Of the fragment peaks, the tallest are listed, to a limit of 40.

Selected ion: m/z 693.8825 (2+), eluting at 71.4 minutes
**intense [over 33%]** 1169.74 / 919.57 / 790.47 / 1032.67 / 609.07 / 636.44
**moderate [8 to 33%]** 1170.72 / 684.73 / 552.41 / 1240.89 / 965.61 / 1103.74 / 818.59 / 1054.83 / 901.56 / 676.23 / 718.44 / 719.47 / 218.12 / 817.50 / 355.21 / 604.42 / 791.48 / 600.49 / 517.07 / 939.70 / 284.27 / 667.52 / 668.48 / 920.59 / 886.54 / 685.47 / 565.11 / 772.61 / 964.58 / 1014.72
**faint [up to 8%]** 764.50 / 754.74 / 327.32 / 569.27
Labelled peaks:
1169.74: b11
919.57: y8
790.47: y7
1032.67: y9
609.07: y11(2+)
1170.72: b11 isotope
552.41: y10(2+)
1240.89: b12
1103.74: y10
1054.83: b10
901.56: y8-H2O
218.12: y2
355.21: b4
604.42: y5
791.48: y7 isotope
517.07: y9(2+)
939.70: b9
284.27: b3
920.59: y8 isotope
1014.72: y9-H2O
327.32: a4
569.27: a6
Putative peptide: GLLAIESVRDDAK
Conf.: firm
Modifications: none
Molecular formula: C59H103N17O21
Monoisotopic mass: 1385.7514 Da
Precursor error: -0.7 ppm
Intensity explained: 68%
Cleavages seen: 10 of 12
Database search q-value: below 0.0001
Protein's organism: Staphylococcus aureus
Neutral mass: 1385.750 Da
Stretches of unproven order: G1-L2, S7-V8

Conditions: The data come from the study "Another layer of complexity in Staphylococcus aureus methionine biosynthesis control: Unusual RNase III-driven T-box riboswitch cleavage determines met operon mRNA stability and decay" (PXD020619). The analysed material came from Staphylococcus aureus subsp. aureus str. Newman. Peptides were generated by digestion with trypsin. The fragmentation method was CID. Low-resolution MS/MS; allow 0.5 m/z on fragment masses.